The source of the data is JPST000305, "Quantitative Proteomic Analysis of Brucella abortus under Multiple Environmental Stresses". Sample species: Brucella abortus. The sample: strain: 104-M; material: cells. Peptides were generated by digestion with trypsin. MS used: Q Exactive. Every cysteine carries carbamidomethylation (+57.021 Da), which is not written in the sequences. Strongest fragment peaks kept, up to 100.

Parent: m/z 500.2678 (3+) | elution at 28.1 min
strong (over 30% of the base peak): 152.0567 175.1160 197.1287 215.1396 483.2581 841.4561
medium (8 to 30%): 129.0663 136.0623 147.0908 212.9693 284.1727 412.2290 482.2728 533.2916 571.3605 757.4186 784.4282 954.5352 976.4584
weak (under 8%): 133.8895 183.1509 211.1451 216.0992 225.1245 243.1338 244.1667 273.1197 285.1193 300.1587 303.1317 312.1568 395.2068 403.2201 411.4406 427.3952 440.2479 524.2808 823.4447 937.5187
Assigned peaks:
a2	215.1396
y8	841.4561
y9	954.5352
y2	284.1727
y10-NH3++	533.2916
y3	412.2290
y7	784.4282
b2-H2O	225.1245
int. GGT	216.0992
b2	243.1338
b3-H2O	312.1568
int. SSQ-H2O	285.1193
int. SSQ	303.1317
y8-H2O	823.4447
y3-NH3	395.2068
y9-NH3	937.5187
Best hit: EISSQLGGTTIQHK
Posterior probability: 0.90
Could also be: none close
Elemental formula: C63H107N19O23 | Calculated monoisotopic mass: 1497.7787 Da | Mass error: +1.9 ppm | Matched intensity: 35% | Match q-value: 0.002 | Observed mass: 1497.782 Da | Stretches of unproven order: E1-I2, S3-Q5, G8-I11, H13-K14